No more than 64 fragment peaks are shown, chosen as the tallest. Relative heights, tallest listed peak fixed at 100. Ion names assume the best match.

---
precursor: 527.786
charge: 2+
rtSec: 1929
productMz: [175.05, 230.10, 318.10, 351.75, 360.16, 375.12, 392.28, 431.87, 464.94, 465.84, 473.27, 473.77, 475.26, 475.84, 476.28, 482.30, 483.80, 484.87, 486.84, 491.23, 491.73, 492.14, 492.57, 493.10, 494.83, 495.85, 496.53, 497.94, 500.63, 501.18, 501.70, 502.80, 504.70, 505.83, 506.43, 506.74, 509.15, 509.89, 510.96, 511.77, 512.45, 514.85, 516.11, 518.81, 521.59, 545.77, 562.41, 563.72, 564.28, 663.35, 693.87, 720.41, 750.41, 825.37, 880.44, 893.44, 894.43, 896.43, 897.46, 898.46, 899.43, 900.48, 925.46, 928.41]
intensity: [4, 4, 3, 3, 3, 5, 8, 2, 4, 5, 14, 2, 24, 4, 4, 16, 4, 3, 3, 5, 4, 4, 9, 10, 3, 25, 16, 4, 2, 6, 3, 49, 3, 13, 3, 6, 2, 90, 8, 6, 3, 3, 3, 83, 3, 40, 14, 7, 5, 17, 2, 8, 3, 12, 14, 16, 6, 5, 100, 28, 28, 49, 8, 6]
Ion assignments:
* 175.05 = y1
* 318.10 = y2-NH3
* 375.12 = y3-NH3
* 473.27 = b2-H2O
* 475.26 = y4-H2O
* 491.23 = b2
* 493.10 = y4
* 518.81 = precursor-H2O^2
* 562.41 = b3
* 564.28 = y5
* 663.35 = y6
* 720.41 = b5
* 880.44 = b6
ID: (+304.21)-SVATGC(+57.02)R
Reliability: very strong, 99%
Could also be: none
Modifications: a TMTpro tag on the N-terminus and carbamidomethylation on C6; Elemental formula: C36[13C]7H76N12[15N]2O14S; Theoretical neutral mass: 1053.5562 Da; Share of listed intensity explained: 24%; Bonds covered: 5 of 6; From protein: DNA primase/polymerase bifunctional N-terminal domain-containing protein (KY5_2581, A0A291Q7B5); Residues: 212-218; Observed mass: 1053.557 Da

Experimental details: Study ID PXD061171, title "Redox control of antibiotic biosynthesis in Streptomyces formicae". Sampled organism(s): Streptomyces formicae. Experimental condition: material: whole-cell biomass; medium: SFM agar; time: 5 days growth. Digestion: trypsin. Acquired on Orbitrap Eclipse with CID. Low-resolution MS/MS; allow 0.5 m/z on fragment masses.